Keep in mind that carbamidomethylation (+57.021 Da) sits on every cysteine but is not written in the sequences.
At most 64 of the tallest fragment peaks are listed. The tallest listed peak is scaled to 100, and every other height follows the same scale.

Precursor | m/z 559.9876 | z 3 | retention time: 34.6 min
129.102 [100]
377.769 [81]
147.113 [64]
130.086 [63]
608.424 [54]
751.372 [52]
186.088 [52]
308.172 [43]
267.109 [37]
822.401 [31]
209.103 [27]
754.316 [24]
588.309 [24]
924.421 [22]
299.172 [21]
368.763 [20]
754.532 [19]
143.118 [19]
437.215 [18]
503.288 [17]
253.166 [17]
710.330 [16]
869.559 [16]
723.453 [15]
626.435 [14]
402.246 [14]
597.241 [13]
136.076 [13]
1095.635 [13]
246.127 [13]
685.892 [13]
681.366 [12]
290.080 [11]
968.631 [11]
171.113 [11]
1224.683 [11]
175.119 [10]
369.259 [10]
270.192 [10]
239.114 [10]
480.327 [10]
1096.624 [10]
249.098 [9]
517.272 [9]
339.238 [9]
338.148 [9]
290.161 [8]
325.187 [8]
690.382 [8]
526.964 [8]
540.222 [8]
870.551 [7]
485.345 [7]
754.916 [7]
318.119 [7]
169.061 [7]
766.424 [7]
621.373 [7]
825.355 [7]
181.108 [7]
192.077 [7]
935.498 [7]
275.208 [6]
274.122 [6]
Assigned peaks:
- 147.113: y1
- 275.208: y2
- 485.345: y4
- 754.532: y6
- 377.769: y6++
- 869.559: y7
- 968.631: y8
- 621.373: y10++
- 685.892: y11++
- 503.288: y12+++
- 526.964: y13+++
- 171.113: b2
- 308.172: b3
- 437.215: b4
- 597.241: b5
- 710.330: b6
- 924.421: b8
- 766.424: b13++
- 129.102: y1-H2O
- 130.086: y1-NH3
- 369.259: y6-NH3++
- 290.161: b3-H2O
- 588.309: b10-H2O++
- 143.118: a2
- 338.148: int. AHE
- 339.238: int. PLK
- 480.327: int. LRPL
- 540.222: int. HECI
Ranked matches:
- VAHECIVDLRPLKK	99%
Modified residues: only the fixed ones; Calculated monoisotopic mass: 1676.9396 Da; Intensity explained: 52%; Bonds covered: 11 of 13; From protein: Glycine dehydrogenase (decarboxylating) (gcvP, Q1D7X2); Protein positions: 813-826
Probably co-isolated: ANLAYADVAGR, 2+, precursor 560.79. Ions: y1 175.119, b2 186.088, b3 299.172, y4 402.246, y5 517.272, y7 751.372, y9 935.498

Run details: The biological source of the sample is Myxococcus xanthus DK 1622. Recorded for this sample: strain: DK1622 derivative. Proteolytic enzyme: trypsin. Data were collected on Q Exactive.